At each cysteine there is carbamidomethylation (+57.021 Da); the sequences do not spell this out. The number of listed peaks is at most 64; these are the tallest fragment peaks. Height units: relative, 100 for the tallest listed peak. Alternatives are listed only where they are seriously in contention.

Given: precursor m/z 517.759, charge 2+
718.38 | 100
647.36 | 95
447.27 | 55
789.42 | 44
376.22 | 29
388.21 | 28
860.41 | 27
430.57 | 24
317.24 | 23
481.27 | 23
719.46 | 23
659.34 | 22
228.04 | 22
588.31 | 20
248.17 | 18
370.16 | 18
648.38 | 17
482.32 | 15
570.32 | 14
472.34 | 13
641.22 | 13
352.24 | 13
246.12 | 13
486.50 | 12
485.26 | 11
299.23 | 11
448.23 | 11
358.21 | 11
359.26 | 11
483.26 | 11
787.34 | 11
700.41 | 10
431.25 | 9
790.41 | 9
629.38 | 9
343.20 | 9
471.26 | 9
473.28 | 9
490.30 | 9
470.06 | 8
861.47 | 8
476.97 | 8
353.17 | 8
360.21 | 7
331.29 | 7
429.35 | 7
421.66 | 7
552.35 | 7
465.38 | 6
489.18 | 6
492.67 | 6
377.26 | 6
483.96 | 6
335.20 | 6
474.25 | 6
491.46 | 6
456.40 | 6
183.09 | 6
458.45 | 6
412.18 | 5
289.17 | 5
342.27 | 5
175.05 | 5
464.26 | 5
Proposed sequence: SSAAAEAAQTK, probability 99%
Formula: C41H71N13O18 | Theoretical neutral mass: 1033.5040 Da | Matched intensity: 69% | Bonds covered: 7 of 10 | Residues whose order the peaks leave open: E6-A7, T10-K11
Peak identities: 718.38 y7, 647.36 y6, 447.27 y4, 789.42 y8, 376.22 y3, 388.21 b5, 860.41 y9, 317.24 b4, 719.46 y7 isotope, 659.34 b8, 228.04 b3-H2O, 588.31 b7, 248.17 y2, 370.16 b5-H2O, 648.38 y6 isotope, 570.32 b7-H2O, 641.22 b8-H2O, 246.12 b3, 299.23 b4-H2O, 448.23 y4 isotope, 358.21 y3-H2O, 787.34 b9, 700.41 y7-H2O, 790.41 y8 isotope, 629.38 y6-H2O, 861.47 y9 isotope, 429.35 y4-H2O, 377.26 y3 isotope, 289.17 a4, 175.05 b2

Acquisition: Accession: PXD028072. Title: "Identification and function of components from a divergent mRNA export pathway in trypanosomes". Sample organism: Trypanosoma cruzi Dm28c. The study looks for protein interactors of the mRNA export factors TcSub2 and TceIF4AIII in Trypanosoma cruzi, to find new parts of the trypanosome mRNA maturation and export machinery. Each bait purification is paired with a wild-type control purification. Recorded for this sample: strain: Dm28c; genotype: wild type. Proteins were subjected to digestion with trypsin. The mass spectrometer used for acquisition was LTQ Orbitrap XL ETD. Fragment tolerance: 0.5 m/z.